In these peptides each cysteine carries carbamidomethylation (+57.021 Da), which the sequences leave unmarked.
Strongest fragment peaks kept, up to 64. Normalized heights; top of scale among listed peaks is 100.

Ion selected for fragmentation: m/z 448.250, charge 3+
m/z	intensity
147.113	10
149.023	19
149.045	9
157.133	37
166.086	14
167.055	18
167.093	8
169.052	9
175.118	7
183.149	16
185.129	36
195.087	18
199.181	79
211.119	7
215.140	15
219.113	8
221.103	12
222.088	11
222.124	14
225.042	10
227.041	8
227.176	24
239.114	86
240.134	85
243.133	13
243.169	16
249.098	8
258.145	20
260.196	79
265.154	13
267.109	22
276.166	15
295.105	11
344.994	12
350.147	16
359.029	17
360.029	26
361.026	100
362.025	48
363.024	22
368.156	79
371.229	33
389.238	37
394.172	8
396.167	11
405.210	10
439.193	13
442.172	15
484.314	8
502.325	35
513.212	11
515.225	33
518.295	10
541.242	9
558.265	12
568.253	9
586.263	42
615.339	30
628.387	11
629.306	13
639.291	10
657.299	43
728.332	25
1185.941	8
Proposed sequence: THEFAAAIIEKL, probability 99%
Elemental formula: C62H99N15O18
Intensity explained: 39%
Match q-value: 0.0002
Species: Madurella mycetomatis
Ions assigned: b2 239.114; b3 368.156; y2 260.196; b6 657.299; b5 586.263; y3 389.238; y4 502.325; y3-H2O 371.229; b4 515.225; b7 728.332; y2-NH3 243.169; b3-H2O 350.147; a6 629.306; a5 558.265; b2-H2O 221.103; b6-H2O 639.291; b5-H2O 568.253; y4-H2O 484.314; a2 211.119

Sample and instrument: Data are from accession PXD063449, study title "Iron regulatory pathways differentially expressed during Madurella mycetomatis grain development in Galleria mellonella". Taxonomy: Madurella mycetomatis. Recorded for this sample: strain: MM55; material: mycelia; treatment: iron limitation; time: 7 days; medium: iron-deplete yeast nitrogen base with glucose and glutamine, pH 6.5; extract: SDS lysate, FASP tryptic digest. The protein sample was treated with trypsin for digestion. Fragmentation: HCD; instrument: Q Exactive.